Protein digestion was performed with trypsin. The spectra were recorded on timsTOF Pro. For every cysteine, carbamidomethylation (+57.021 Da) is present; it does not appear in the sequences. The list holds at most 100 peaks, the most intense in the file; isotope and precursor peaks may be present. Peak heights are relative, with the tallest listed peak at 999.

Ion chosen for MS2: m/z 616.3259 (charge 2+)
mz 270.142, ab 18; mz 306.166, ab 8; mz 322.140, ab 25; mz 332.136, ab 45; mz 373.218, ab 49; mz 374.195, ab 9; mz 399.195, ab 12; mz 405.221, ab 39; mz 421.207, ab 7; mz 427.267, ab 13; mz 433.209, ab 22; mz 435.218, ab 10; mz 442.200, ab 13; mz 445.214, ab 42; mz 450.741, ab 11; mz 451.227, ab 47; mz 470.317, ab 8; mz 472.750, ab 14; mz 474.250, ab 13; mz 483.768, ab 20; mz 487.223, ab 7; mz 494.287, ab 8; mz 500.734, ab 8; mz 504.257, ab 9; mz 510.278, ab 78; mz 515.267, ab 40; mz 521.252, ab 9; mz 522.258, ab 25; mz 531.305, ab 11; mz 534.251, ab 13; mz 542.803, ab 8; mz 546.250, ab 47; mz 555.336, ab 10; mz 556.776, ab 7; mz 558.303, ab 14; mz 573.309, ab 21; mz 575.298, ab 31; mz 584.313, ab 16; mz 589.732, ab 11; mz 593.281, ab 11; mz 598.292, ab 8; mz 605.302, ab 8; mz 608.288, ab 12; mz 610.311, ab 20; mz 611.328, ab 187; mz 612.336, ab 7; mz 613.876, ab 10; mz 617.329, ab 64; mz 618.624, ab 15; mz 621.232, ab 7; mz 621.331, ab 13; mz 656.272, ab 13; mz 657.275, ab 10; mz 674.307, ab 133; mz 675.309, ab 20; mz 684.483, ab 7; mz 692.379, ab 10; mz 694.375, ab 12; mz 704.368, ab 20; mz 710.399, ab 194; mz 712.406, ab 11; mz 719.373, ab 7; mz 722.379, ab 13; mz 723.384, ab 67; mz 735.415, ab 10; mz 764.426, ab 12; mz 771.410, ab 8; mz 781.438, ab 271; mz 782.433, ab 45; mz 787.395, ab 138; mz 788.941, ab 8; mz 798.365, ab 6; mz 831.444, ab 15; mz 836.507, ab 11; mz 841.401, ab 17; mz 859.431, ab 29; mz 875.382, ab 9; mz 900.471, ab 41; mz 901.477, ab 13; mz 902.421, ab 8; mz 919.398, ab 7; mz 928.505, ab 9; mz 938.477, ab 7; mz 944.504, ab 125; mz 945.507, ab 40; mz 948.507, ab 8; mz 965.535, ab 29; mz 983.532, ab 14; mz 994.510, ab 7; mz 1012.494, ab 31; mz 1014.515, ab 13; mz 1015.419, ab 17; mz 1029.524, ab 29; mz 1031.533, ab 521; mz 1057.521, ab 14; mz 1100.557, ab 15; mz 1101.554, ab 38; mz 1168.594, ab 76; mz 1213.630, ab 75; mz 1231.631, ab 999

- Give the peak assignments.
  270.142 (b3-H2O), 306.166 (y5^2), 322.140 (int. SYA), 373.218 (y3), 421.207 (int. SYAV), 433.209 (b4-H2O), 451.227 (b4), 472.750 (y8^2), 504.257 (b5-H2O), 510.278 (y4), 522.258 (b5), 611.328 (y5), 612.336 (y5 isotope), 621.331 (b6), 692.379 (y6-H2O), 704.368 (b7-H2O), 710.399 (y6), 722.379 (b7), 781.438 (y7), 831.444 (a8), 859.431 (b8), 938.477 (b9-H2O), 944.504 (y8), 945.507 (y8 isotope), 1014.515 (y9-NH3), 1031.533 (y9), 1057.521 (b10)

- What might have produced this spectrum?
  1. SISYAVTHPTR	0.99

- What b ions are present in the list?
  b4, b5, b6, b7, b8 and b10.

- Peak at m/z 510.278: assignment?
  The peak at m/z 510.278 comes from y4, that is, the last 4 residues (HPTR), charge 1+.